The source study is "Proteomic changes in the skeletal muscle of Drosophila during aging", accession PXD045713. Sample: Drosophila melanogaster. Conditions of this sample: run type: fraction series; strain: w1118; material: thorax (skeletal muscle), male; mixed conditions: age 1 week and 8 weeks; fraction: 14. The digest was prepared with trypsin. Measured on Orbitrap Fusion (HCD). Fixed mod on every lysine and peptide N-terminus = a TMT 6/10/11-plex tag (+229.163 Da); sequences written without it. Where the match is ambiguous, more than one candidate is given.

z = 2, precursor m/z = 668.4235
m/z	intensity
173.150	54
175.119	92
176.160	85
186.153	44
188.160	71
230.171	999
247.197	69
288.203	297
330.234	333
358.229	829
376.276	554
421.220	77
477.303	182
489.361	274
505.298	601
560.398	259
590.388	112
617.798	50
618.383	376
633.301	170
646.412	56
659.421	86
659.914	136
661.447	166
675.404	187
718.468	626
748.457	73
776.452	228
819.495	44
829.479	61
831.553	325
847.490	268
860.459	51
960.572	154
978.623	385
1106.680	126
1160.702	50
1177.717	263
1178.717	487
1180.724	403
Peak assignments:
230.171,tag ion
330.234,a1
358.229,b1
376.276,y1
477.303,a2
489.361,y2
505.298,b2
560.398,y3
590.388,a3
618.383,b3
659.421,precursor-H2O 2+
659.914,precursor-NH3 2+
661.447,y4
675.404,b4
718.468,y5
748.457,a5
776.452,b5
819.495,a6
829.479,b6-H2O
831.553,y6
847.490,b6
960.572,b7
978.623,y7
Possible identities:
1. QFLGTALK: 99%
Molecular formula: C57[13C]8H108N12[15N]2O15
Calculated mass: 1334.8328 Da
Precursor mass error: -0.2 ppm
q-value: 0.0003
Residues the ladder does not order: none